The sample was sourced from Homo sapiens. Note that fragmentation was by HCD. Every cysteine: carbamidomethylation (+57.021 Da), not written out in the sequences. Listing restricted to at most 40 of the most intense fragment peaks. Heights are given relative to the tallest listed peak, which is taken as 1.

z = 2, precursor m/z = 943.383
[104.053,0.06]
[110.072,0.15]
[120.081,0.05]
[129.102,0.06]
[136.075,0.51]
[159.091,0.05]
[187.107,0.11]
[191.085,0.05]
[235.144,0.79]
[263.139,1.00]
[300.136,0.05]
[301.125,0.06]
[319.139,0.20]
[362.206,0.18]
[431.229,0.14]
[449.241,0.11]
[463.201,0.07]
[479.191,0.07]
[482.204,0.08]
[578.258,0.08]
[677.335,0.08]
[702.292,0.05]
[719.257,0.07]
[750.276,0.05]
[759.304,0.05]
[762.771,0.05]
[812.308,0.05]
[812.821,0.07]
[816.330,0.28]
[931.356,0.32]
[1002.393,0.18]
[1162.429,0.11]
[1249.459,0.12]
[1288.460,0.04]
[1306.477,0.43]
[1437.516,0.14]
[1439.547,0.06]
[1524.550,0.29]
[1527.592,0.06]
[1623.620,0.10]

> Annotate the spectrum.
b2 = 263.139 | a2 = 235.144 | Y immonium = 136.075 | y12 = 1306.477 | y8 = 931.356 | y14 = 1524.550 | y7 = 816.330 | y2 = 319.139 | b3 = 362.206 | y9 = 1002.393 | H immonium = 110.072 | b4-H2O = 431.229 | y13 = 1437.516 | y11 = 1249.459 | y10 = 1162.429 | int(VS) = 187.107 | b4 = 449.241 | y15 = 1623.620 | y3 = 482.204 | y13²⁺ = 719.257 | M immonium = 104.053 | y6 = 759.304 | y15²⁺ = 812.308 | y5 = 702.292 | y14²⁺ = 762.771 | y12-H2O = 1288.460

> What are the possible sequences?
YVVSMGSCAN[Deamidated]GGGYYHY
Assignment confidence: very high, 99%
Other possibilities: nothing close

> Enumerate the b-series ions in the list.
b2, b3 and b4.

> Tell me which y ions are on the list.
y2, y3, y5, y6, y7, y8, y9, y10, y11, y12, y13, y14 and y15.

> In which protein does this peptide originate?
NADH dehydrogenase [ubiquinone] iron-sulfur protein 7, mitochondrial (NDUFS7, O75251), residues 146 to 162.